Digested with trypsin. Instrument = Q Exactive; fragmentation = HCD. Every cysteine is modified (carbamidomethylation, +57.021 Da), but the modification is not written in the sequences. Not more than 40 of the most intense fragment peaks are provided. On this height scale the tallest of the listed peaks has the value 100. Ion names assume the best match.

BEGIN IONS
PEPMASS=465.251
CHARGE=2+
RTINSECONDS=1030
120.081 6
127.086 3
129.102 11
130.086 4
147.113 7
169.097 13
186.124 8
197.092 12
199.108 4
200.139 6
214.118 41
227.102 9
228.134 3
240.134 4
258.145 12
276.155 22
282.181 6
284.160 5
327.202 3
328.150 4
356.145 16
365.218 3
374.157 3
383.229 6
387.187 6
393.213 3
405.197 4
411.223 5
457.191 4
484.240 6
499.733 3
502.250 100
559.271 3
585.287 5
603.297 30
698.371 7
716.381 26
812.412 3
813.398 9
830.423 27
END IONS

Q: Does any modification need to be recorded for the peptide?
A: Nope.

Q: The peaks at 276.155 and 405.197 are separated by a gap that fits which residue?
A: Observed 129.042, residue mass 129.043, matched to glutamate (E).

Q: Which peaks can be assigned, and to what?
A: 147.113 y1 +K | 276.155 y2 +E | 405.197 y3 +E | 502.250 y4 +P | 559.271 y5 +G | 258.145 b3 +GLS | 129.102 y1-H2O | 130.086 y1-NH3 | 387.187 y3-H2O | 484.240 y4-H2O | 240.134 b3-H2O | 356.145 internal-PEE

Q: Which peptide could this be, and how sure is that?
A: GLSLGPEEK
Conf.: 99%

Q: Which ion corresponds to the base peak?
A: For m/z 502.250, the assignment is y4: the last 4 residues (PEEK), charge 1+.

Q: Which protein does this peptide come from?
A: CLOCK-interacting pacemaker (CIPC, Q9C0C6), residues 171 to 179.

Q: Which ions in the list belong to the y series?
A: y1, y2, y3, y4 and y5.

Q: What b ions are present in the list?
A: b3.